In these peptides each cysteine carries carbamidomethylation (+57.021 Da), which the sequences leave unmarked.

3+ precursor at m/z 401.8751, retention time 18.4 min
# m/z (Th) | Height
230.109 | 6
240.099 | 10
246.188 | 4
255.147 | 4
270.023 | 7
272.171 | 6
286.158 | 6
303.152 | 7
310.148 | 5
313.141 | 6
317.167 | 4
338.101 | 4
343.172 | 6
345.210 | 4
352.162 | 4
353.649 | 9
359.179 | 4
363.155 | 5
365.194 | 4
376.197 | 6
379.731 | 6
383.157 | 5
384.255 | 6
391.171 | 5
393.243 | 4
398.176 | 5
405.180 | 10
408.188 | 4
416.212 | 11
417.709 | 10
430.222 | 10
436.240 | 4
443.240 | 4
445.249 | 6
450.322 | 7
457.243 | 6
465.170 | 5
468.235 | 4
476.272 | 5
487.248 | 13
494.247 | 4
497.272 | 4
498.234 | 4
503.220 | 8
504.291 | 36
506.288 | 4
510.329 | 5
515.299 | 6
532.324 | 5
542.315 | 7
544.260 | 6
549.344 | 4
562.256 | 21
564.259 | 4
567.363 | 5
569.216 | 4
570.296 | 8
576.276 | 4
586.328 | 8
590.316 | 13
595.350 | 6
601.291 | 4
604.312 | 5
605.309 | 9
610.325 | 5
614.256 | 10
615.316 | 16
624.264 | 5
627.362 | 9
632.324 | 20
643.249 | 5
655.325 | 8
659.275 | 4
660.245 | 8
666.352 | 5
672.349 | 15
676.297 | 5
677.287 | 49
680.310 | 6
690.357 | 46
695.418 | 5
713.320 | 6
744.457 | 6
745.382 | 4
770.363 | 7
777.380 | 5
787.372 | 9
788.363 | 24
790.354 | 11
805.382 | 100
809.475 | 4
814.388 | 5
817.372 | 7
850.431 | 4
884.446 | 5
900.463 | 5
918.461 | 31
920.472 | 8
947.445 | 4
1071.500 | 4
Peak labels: 805.382 [y7]; 690.357 [y6]; 504.291 [y4]; 918.461 [y8]; 788.363 [y7-NH3]; 615.316 [y5-H2O]; 672.349 [y6-H2O]; 787.372 [y7-H2O]; 544.260 [y9-NH3++]; 286.158 [b2]; 900.463 [y8-H2O]; 814.388 [b7]; 317.167 [y5++]
ID: VWLDGENSRK
Conf.: 99%
Mods: none | Formula: C52H82N16O17 | Precursor error: -0.8 ppm | Explained intensity: 34% | Organism: Flavobacterium johnsoniae | Observed mass: 1202.603 Da | Stretches of unproven order: V1-W2, S8-K10

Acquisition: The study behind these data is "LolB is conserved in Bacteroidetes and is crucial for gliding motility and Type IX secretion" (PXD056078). The sample derives from Flavobacterium johnsoniae. Outer membrane fractions of Flavobacterium johnsoniae wild type and lolA1 or lolB1 deletion strains grown in rich CYE medium were compared by label-free proteomics. The aim was to see which outer membrane proteins and lipoproteins, especially gliding and Type IX secretion components, depend on LolA1 and LolB1. The digestion used trypsin. Data acquired on timsTOF Pro.